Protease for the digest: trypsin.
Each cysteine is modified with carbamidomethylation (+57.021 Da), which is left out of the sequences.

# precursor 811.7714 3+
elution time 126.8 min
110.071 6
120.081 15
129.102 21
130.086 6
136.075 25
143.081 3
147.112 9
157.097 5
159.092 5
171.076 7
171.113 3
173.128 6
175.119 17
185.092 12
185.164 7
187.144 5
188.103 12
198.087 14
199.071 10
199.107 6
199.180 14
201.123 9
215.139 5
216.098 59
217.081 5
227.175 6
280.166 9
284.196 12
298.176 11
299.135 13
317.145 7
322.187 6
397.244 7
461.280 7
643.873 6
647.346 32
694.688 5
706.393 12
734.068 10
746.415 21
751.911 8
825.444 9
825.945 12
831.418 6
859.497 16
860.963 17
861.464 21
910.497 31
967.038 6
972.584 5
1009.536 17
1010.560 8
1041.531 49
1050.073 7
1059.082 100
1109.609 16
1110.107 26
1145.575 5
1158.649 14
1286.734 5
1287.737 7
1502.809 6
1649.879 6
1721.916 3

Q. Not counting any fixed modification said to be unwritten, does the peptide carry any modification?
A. Nope.

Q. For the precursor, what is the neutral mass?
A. Using (m/z − 1.00728) × 3, the mass is 2432.292 Da.

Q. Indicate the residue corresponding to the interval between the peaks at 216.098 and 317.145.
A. The observed gap, 101.047, agrees with the residue mass of threonine (T), 101.048.

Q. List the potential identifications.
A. NTTPSIVAFTDKGEILVGESAKR
Estimated probability: 99%

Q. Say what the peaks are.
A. y20++ at 1059.082 | b2 at 216.098 | y6 at 647.346 | y17++ at 910.497 | y21++ 13C at 1110.107 | internal VG-CO at 129.102 | y16++ 13C at 861.464 | y7 at 746.415 | y1 at 175.119 | y16++ at 860.963 | y8 at 859.497 | y21++ at 1109.609 | F immonium at 120.081 | y11 at 1158.649 | b2-H2O at 198.087 | internal IL-CO at 199.180 | b3-H2O at 299.135 | a2 at 188.103 | y15++ 13C at 825.945 | internal IVA at 284.196 | y20+++ at 706.393 | internal PS at 185.092 | internal PSI at 298.176 | b2-NH3 at 199.071 | y15++ at 825.444 | internal SI at 201.123 | internal PSI-H2O at 280.166 | y19++ at 1010.560 | y14++ at 751.911 | y4 at 461.280 | internal PSIV at 397.244 | b3 at 317.145 | y20-H2O++ at 1050.073 | y12 13C at 1287.737 | y12++ at 643.873 | internal SI-CO at 173.128 | y14 at 1502.809 | y18++ at 967.038 | internal IL at 227.175 | internal TP at 199.107 | y15 at 1649.879 | internal VG at 157.097 | y12 at 1286.734 | y9 at 972.584 | internal TD at 217.081 | internal VA at 171.113